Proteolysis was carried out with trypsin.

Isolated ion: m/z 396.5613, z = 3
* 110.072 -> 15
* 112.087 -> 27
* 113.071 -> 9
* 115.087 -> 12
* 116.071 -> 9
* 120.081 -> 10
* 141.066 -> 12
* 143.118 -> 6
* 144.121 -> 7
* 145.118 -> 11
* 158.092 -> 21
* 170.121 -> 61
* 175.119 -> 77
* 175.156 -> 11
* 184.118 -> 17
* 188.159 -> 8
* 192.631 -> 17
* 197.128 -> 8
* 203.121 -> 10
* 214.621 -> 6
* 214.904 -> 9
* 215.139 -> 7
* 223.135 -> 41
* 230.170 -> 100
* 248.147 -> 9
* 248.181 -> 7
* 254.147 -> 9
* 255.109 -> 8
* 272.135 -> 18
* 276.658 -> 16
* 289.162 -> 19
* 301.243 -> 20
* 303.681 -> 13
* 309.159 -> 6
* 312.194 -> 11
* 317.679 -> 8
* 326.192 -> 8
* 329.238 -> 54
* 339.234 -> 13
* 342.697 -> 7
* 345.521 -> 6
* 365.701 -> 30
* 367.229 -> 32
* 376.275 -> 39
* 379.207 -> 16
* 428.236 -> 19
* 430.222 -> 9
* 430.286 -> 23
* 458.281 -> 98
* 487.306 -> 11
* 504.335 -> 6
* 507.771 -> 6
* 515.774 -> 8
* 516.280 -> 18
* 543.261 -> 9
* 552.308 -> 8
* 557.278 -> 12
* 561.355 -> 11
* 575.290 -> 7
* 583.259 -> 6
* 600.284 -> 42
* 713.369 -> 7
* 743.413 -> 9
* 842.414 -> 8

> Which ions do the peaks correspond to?
175.119 y(1), 289.162 y(2), 223.135 y(3)++, 309.159 y(5)++, 365.701 y(6)++, 430.222 y(7)++, 329.238 b(1), 458.281 b(2), 743.413 b(5), 158.092 y(1)-NH3, 272.135 y(2)-NH3, 428.236 y(3)-NH3, 214.621 y(3)-NH3++, 543.261 y(4)-NH3, 600.284 y(5)-NH3, 713.369 y(6)-NH3, 842.414 y(7)-NH3, 301.243 a(1), 430.286 a(2), 112.087 imm(R-NH3), 230.170 tag ion

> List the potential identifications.
(tmt)-VEIGDRNR (prob. 99%)

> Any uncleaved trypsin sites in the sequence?
The missed-cleavage count is 1, with no cut after R6.

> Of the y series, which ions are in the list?
y1, y2, y3, y5, y6 and y7.